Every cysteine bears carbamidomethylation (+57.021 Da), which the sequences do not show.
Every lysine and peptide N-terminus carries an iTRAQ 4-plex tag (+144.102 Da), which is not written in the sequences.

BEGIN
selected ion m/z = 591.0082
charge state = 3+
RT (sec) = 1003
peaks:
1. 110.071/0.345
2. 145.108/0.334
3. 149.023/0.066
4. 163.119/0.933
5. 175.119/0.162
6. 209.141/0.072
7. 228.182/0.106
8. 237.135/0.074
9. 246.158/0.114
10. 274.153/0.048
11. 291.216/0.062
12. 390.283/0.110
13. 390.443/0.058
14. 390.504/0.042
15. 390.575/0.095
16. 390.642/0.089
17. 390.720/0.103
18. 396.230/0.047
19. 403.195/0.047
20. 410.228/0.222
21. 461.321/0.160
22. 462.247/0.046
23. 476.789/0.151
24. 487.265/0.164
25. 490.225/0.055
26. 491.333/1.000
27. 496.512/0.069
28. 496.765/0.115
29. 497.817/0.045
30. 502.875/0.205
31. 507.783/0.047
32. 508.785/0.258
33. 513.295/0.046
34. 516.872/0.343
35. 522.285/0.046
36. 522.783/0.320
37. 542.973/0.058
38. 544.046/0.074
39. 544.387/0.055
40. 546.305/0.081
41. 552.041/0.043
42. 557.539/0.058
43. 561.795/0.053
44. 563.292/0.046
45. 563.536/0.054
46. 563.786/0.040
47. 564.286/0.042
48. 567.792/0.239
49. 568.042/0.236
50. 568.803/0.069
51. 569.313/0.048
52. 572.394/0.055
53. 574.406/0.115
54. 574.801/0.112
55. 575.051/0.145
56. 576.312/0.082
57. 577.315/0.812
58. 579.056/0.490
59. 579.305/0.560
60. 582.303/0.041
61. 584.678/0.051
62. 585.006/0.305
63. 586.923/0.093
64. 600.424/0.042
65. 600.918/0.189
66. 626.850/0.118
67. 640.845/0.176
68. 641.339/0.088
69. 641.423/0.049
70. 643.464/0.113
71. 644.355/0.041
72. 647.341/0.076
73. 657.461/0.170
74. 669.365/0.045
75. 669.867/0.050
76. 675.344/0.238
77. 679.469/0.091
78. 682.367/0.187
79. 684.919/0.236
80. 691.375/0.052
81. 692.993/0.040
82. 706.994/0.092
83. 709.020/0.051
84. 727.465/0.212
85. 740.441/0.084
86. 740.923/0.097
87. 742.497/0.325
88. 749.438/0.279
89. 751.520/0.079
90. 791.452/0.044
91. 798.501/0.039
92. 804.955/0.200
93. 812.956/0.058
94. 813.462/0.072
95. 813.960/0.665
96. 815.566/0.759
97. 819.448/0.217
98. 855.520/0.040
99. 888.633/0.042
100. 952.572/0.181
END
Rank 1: EESGKPGAHVTVK, probability 99%
Mass error: +1.5 ppm
Explained intensity: 31%
Bond coverage: 10 of 12
Protein: Heterogeneous nuclear ribonucleoproteins A2/B1 (HNRNPA2B1, P22626)
Position in protein: 100-112
Protein's organism: Homo sapiens
Neutral mass: 1770.003 Da
Order taken from the database: G4-K5, H9-V10
Peaks accounted for: 110.071 [imm H], 246.158 [a1], 274.153 [b1], 291.216 [y1], 390.283 [y2], 403.195 [b2], 410.228 [b5++], 462.247 [int(PGAHV)], 476.789 [y8++], 487.265 [b7++], 490.225 [b3], 491.333 [y3], 522.783 [b8++], 546.305 [int(ESGK)], 563.292 [int(PGAHVT)], 572.394 [y4-H2O], 582.303 [b9-H2O++], 585.006 [precursor-H2O+++], 640.845 [b10++], 682.367 [b11-H2O++], 684.919 [y11++], 691.375 [b11++], 727.465 [y5], 740.923 [y12-NH3++], 749.438 [y12++], 791.452 [a5], 798.501 [y6], 819.448 [b5], 855.520 [y7], 952.572 [y8]

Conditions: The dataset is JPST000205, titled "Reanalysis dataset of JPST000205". Material from Homo sapiens was analysed. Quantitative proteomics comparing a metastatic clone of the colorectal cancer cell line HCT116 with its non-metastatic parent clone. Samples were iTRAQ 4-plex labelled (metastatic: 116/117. Recorded for this sample: strain: HCT116; material: cells; health: colorectal cancer; itraq mix: metastatic clone (116, 117) vs non-metastatic parent clone (114, 115). Proteins were digested with trypsin. Data were collected on LTQ Orbitrap Velos.